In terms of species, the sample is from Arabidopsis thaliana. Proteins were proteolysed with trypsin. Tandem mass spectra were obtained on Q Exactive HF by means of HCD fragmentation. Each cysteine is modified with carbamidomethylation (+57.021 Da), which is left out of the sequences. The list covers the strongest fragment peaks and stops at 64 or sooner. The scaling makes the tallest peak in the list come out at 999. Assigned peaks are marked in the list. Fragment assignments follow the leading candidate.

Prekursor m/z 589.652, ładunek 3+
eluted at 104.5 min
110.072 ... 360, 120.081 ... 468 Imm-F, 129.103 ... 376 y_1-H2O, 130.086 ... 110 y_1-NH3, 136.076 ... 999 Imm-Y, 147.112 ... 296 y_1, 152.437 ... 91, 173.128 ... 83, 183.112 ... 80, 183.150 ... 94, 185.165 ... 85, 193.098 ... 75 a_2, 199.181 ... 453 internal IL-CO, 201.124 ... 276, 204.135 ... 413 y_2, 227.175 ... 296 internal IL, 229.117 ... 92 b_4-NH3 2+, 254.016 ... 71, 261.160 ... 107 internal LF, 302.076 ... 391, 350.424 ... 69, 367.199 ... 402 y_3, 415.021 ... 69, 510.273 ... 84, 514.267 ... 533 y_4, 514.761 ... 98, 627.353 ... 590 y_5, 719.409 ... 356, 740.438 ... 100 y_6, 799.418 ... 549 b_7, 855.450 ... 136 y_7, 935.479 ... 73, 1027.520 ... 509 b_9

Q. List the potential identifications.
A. YGPRPLDLDILFYGK
Certainty: high

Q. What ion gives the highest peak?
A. Ion: Imm-Y. m/z: 136.076. Corresponds to the immonium ion of tyrosine.

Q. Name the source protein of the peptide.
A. Folate synthesis bifunctional protein, mitochondrial (MitHPPK/DHPS, Q9SZV3), residues 173 to 187; it is shared, with other genes numbering 5.